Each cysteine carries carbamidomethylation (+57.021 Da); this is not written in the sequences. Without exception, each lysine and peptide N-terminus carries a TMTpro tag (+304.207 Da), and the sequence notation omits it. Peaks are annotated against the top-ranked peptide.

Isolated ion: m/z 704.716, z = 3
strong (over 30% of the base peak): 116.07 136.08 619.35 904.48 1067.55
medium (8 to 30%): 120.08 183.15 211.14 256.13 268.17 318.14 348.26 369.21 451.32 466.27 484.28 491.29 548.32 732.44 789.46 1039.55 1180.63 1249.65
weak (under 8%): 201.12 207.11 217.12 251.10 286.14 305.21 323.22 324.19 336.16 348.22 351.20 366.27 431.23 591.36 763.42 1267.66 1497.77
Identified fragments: y(1)+ = 116.07, y(2)+ = 217.12, y(5)+ = 484.28, b(1)+ = 491.29, b(2)+ = 548.32, b(3)+ = 619.35, b(4)+ = 732.44, b(5)+ = 789.46, b(6)+ = 904.48, b(7)+ = 1067.55, b(8)+ = 1180.63, b(9)+ = 1267.66, y(3)-H2O+ = 256.13, y(4)-H2O+ = 369.21, y(5)-H2O+ = 466.27, b(9)-H2O+ = 1249.65, b(11)-H2O+ = 1497.77, a(3)+ = 591.36, a(7)+ = 1039.55, int IP-CO = 183.15, int LS = 201.12, int IP = 211.14, int PLG = 268.17, int LGD = 286.14, int SFT-H2O = 318.14, int SFT = 336.16, imm. F = 120.08, imm. Y = 136.08, tag ion = 305.21
ID: WGALGDYLSFTIPLGTP, probability 99%
Mods: only the fixed ones
Calculated mass: 2111.1264 Da
Explained intensity: 90%
Cleavages seen: 12 of 16
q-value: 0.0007
Source protein: Gamma-secretase subunit PEN-2 (Psenen, Q6QI68)
Location: 85-101
Taxon: Rattus norvegicus
Stretches of unproven order: F10-I12, P13-G15

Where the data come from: Species of origin: Rattus norvegicus. Experimental condition: material: hippocampus; time: young adult (8 weeks old at start); tmt mix: ethanol gavage and water gavage rats; fraction: 20. Digestion protease: trypsin. Spectrometer: Q Exactive HF.